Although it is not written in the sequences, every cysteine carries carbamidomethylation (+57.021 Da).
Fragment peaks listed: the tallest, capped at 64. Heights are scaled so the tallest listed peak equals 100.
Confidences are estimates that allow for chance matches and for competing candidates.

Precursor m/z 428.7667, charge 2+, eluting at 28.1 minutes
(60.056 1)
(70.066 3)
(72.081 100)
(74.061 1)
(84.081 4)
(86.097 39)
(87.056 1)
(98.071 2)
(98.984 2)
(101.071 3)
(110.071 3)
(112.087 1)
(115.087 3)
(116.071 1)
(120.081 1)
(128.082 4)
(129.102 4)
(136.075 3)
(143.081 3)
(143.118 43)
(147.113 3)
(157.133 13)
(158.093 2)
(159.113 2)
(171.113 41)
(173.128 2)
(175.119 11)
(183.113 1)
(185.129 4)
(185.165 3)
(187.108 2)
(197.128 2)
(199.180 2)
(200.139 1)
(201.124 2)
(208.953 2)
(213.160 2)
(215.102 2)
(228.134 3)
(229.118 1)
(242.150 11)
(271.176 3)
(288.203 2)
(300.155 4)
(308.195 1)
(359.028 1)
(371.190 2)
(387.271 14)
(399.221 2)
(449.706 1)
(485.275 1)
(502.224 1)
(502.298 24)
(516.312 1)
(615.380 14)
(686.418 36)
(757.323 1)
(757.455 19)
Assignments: 175.12 y1, 288.20 y2, 387.27 y3, 502.30 y4, 615.38 y5, 308.20 y5^2, 686.42 y6, 757.46 y7, 171.11 b2, 242.15 b3, 158.09 y1-17, 271.18 y2-17, 485.28 y4-17, 143.12 a2, 115.09 internal AA-28, 143.08 internal AA, 157.13 internal AI-28, 185.13 internal AI, 185.17 internal VL-28, 187.11 internal DV-28, 201.12 internal ID-28, 213.16 internal VL, 215.10 internal DV, 229.12 internal ID, 300.16 internal AID, 371.19 internal AAID, 399.22 internal AIDV, 72.08 Imm-V, 86.10 Imm-L/I, 112.09 Imm-R-17
Likeliest peptide: VAAIDVLR - 99%
PTMs: none | Share of listed intensity explained: 88% | Observed mass: 855.519 Da | Order not shown by the fragments: none

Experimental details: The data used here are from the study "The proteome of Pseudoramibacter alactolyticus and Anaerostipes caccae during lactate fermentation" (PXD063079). Organisms in this study: Anaerostipes caccae and Pseudoramibacter alactolyticus. Recorded for this sample: material: cells; time: mid-exponential phase. Cleavage enzyme: trypsin. Peptides were fragmented with HCD and the spectra were recorded on Q Exactive.